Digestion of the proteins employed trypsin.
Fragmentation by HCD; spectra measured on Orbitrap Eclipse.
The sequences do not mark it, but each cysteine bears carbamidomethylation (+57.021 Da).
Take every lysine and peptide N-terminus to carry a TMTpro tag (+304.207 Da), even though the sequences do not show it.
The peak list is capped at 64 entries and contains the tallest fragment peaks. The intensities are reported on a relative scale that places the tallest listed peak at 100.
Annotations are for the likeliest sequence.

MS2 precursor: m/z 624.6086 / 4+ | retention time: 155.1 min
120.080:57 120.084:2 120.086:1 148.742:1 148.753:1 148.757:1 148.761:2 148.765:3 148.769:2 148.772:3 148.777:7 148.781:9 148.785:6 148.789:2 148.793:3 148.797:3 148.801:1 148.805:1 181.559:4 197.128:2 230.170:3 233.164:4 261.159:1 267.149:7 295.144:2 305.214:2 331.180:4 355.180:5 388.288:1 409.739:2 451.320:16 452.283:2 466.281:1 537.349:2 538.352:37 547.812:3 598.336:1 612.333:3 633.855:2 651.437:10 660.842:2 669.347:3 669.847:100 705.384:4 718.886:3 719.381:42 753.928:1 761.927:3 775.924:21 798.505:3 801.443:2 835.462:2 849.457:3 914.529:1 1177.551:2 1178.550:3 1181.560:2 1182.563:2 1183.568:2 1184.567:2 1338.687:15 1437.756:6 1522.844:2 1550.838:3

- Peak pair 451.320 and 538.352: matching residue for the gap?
  Taking the difference yields 87.032, in agreement with serine (S), residue mass 87.032.

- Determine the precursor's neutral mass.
  Multiplying (m/z − 1.00728) by 4 gives a neutral mass of 2494.405 Da.

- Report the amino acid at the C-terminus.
  K, lysine.

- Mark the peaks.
  451.320: y1 +K, 538.352: y2 +S, 651.437: y3 +L, 798.505: y4 +F, 409.739: b4^2+, 466.281: b5^2+ +I, 547.812: b6^2+ +Y, 612.333: b7^2+ +E, 1338.687: b8 +D, 669.847: b8^2+, 1437.756: b9 +V, 719.381: b9^2+, 1550.838: b10 +L, 775.924: b10^2+, 849.457: b11^2+ +F, 801.443: b4-17, 914.529: b5-17, 660.842: b8-18^2+, 1522.844: a10, 233.164: internal LF-28, 261.159: internal LF, 267.149: internal FF-28, 295.144: internal FF, 120.080: F immonium, 305.214: cleaved tag

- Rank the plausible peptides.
  DRLEIYEDVLFFLSK
Posterior probability: 0.99
Could also be: nothing close

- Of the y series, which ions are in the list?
  y1, y2, y3 and y4.